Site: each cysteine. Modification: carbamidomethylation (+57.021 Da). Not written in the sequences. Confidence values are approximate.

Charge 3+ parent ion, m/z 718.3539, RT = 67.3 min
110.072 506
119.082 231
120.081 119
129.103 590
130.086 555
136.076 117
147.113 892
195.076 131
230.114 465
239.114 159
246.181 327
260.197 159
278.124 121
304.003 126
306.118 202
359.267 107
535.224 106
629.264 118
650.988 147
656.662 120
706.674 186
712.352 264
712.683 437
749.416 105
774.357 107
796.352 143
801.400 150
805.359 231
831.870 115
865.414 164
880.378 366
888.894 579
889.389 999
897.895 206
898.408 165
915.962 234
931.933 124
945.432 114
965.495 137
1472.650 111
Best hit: QGHTQEELDRLEQDDIVK
Certainty: 0.90
Molecular formula: C89H145N27O35 | Matched intensity: 71% | Bond coverage: 6 of 17 | Observed mass: 2152.040 Da
Fragment ions:
imm H	110.072
y1-18	129.103
y1-17	130.086
y1	147.113
int TQ	230.114
int HT	239.114
y2	246.181
b3-17	306.118
y3	359.267
b5-17	535.224
y16^3	656.662
p-18^3	712.352
p-17^3	712.683
b13-17^2	774.357
y13^2	801.400
b14-17^2	831.870
b15-18^2	888.894
b15-17^2	889.389
b15^2	897.895
y15^2	915.962
b16-18^2	945.432

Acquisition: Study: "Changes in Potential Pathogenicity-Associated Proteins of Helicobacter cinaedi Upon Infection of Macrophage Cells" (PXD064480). The sample is from Helicobacter cinaedi CCUG 18818 = ATCC BAA-847. Bacterial cells lysed in SDS/urea, reduced with DTT, alkylated with iodoacetamide, trypsin digested, StageTip desalted; nanoLC on 50 cm C18 column, Q Exactive HF-X DDA top-15 HCD; Mascot and X! Tandem search. Recorded for this sample: strain: ATCC BAA-847. The digest was prepared with trypsin.